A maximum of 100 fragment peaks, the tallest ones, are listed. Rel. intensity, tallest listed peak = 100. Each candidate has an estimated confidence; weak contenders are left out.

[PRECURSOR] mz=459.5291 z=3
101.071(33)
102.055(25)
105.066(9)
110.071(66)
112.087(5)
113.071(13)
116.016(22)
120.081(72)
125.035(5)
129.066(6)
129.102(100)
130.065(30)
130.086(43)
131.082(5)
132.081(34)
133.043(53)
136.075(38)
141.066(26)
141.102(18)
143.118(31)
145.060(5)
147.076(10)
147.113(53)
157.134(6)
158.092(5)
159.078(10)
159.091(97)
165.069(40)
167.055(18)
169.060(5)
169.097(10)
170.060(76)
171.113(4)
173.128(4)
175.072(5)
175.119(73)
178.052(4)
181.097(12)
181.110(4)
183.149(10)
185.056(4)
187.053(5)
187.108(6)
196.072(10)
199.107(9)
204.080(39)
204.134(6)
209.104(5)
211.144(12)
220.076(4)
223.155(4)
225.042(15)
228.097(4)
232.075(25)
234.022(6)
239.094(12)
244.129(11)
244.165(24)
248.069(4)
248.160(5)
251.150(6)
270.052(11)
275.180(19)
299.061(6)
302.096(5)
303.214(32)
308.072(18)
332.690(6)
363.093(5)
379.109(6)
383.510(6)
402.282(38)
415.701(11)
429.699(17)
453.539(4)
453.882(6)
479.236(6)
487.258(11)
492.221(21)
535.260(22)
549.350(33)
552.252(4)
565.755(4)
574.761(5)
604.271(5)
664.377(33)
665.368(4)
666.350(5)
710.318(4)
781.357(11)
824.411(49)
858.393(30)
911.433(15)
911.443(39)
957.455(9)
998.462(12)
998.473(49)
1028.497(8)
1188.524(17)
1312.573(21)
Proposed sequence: M(ox)C(cam)ASSC(cam)DFVKR
Confidence: 0.99
Other possibilities: -
PTMs: oxidation on M1, carbamidomethylation on C2 and carbamidomethylation on C6 | Formula: C54H89N17O19S3 | Matched intensity: 29% | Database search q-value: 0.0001 | Protein: Lymphocyte antigen 6H (LY6H, O94772) | Location: 72-82 | Organism: Homo sapiens | Order taken from the database: M1-C2
Identified fragments: Imm-R-NH3 112.087, Imm-F 120.081, Imm-C(cam) 133.043, y1-NH3 158.092, y1 175.119, y4(2+) 275.180, y2 303.214, b2 308.072, y5(2+) 332.690, b3 379.109, y3 402.282, y9(2+) 535.260, y4 549.350, y5 664.377, y6 824.411, y7 911.443, y8 998.473

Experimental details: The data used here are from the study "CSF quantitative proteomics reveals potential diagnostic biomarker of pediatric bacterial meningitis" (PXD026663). The sample derives from Homo sapiens. Sample details: material: cerebrospinal fluid. Proteolysis: trypsin. The data come from Q Exactive. Fragment peaks have been charge-reduced to 1+ wherever their charge could be determined.